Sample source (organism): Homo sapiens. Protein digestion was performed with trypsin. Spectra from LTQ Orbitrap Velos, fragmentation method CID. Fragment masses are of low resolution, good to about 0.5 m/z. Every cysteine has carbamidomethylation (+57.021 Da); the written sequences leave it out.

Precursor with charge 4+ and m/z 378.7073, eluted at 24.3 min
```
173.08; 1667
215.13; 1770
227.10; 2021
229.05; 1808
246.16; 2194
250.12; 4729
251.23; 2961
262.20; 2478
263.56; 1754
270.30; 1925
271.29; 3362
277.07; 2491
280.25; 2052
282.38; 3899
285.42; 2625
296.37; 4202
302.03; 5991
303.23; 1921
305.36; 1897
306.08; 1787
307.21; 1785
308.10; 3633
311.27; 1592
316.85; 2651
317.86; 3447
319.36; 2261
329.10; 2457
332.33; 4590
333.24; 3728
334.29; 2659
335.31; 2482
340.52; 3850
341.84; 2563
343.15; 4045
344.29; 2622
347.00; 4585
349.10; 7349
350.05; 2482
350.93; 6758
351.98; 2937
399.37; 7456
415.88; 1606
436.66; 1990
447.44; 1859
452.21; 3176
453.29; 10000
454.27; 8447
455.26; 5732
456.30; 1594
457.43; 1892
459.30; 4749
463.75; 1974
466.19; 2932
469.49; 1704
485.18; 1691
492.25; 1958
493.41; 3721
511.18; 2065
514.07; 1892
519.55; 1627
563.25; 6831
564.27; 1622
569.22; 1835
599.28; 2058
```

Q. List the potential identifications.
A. K(+8)LHSLQPHACFR(+10), probability 95%

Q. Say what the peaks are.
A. b2 at 250.12, y2 at 332.33, y8 3+ at 347.00, y6 2+ at 399.37, y3 at 492.25, y4 at 563.25, y4 13C at 564.27

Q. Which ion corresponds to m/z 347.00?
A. The peak at m/z 347.00 comes from y8 3+, that is, the last 8 residues (LQPHACFR), charge 3+.

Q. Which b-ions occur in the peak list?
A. b2.

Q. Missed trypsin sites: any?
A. Count: 0.